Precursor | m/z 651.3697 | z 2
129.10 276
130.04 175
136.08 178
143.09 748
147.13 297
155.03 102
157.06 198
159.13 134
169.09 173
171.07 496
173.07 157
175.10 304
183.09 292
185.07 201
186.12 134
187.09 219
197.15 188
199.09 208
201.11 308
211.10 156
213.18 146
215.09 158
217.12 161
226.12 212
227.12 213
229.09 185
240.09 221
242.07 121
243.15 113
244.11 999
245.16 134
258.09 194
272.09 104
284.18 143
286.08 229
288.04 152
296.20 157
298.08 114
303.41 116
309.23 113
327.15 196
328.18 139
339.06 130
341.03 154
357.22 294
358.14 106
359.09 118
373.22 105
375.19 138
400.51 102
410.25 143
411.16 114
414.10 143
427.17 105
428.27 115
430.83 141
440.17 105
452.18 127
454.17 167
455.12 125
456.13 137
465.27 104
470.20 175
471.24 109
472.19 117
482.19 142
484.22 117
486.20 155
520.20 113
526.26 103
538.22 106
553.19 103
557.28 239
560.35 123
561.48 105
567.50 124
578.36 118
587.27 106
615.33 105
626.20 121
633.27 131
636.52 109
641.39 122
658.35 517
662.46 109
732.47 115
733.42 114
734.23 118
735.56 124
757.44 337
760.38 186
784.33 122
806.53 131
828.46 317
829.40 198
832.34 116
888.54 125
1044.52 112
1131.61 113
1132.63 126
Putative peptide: no reliable match

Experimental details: The sample was obtained from Mus musculus. The instrument used was Orbitrap Fusion Lumos. Fragments were measured at unit resolution, so match them within 0.5 m/z.